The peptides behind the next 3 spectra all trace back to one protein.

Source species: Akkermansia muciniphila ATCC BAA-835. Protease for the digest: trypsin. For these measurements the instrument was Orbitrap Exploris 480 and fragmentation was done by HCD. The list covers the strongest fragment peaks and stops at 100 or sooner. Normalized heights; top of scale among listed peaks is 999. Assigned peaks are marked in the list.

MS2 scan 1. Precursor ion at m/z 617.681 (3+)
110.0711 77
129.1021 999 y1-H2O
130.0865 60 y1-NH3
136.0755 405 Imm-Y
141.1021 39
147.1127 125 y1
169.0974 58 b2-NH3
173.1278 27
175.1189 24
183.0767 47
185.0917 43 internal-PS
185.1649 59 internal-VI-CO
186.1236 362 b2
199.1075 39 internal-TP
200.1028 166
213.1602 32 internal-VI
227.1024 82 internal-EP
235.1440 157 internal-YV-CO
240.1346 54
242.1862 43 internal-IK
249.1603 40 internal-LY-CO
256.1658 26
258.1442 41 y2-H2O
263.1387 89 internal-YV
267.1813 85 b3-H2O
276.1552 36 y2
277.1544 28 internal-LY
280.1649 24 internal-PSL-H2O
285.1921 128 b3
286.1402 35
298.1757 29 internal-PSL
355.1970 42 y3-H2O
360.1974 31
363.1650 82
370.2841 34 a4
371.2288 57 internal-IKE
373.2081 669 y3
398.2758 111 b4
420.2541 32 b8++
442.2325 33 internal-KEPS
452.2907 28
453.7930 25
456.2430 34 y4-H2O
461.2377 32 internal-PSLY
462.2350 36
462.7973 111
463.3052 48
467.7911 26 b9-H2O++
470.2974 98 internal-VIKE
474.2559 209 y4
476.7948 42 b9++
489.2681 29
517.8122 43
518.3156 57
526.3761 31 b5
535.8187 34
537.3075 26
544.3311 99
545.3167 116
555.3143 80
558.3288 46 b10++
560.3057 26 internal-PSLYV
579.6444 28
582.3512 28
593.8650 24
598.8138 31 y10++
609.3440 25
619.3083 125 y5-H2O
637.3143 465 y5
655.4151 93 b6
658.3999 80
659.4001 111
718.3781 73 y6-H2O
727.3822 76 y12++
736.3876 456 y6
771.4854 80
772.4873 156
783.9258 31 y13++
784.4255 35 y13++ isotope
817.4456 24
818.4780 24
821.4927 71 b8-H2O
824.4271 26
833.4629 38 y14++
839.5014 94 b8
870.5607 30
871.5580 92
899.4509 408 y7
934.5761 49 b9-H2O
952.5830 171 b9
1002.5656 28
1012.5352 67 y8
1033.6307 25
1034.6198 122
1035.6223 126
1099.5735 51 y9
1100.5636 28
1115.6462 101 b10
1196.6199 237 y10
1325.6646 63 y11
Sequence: GKVIKEPSLYVYTPEK
Match confidence: 99%

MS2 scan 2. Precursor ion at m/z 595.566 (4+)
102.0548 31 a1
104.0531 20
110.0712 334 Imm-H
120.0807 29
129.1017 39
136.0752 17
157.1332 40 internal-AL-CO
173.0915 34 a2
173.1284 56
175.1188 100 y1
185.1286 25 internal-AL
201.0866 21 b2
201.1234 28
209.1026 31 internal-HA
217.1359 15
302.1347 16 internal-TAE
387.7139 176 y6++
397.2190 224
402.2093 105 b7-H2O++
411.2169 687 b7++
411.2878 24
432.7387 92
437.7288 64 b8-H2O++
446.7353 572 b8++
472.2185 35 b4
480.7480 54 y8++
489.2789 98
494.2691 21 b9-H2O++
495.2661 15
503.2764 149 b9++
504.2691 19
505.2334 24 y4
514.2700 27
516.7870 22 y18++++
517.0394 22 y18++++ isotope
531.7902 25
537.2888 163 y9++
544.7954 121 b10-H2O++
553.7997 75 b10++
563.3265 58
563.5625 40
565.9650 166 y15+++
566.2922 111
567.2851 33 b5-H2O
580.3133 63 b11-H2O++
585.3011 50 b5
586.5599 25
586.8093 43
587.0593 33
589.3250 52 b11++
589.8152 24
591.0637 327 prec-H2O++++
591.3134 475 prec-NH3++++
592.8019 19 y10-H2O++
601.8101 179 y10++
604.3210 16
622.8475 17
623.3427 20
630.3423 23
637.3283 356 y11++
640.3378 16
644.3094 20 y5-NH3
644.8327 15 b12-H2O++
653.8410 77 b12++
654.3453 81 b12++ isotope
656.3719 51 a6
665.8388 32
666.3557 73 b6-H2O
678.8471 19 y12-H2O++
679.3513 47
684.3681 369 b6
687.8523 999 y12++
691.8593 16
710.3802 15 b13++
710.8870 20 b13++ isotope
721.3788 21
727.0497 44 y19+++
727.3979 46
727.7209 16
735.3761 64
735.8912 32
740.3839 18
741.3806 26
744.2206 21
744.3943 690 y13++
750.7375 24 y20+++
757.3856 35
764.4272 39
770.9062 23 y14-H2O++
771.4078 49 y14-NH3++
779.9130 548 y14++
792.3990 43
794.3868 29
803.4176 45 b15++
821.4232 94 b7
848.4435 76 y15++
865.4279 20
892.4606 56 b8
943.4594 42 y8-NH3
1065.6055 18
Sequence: EADRIVHALTAELGELRNSER
Match confidence: 99%

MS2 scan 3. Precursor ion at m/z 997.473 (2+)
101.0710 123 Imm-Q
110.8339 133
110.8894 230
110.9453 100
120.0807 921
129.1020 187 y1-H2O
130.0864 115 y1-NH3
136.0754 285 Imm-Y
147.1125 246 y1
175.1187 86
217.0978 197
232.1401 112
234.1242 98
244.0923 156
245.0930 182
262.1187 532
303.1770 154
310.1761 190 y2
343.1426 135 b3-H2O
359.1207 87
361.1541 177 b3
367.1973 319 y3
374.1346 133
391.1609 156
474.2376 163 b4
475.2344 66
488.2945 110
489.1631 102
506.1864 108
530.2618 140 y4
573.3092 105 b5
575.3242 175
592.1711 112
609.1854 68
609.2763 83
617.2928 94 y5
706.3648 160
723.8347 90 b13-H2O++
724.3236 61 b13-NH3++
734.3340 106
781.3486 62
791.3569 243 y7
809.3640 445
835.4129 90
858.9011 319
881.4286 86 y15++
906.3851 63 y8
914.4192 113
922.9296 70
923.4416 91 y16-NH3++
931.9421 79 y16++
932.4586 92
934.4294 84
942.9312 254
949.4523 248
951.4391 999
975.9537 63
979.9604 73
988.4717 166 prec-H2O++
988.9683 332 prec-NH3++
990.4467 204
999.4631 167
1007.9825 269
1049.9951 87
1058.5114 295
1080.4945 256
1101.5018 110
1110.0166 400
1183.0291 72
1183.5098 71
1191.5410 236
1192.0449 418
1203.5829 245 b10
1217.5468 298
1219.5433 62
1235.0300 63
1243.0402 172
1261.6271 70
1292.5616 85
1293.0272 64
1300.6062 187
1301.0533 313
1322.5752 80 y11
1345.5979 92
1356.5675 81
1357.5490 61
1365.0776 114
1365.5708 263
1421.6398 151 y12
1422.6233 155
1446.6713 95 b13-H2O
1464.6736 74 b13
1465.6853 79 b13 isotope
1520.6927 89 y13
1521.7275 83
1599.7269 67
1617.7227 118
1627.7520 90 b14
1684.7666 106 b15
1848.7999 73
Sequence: MTQLVVERMDSSSYGYK
Match confidence: 99%

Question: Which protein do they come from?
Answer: Prepilin-type N-terminal cleavage/methylation domain-containing protein (Amuc_1524, B2ULF8).

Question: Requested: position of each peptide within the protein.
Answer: EADRIVHALTAELGELRNSER (52-72), MTQLVVERMDSSSYGYK (170-186), GKVIKEPSLYVYTPEK (201-216).

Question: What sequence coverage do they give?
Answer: 54 of its 266 residues (20%).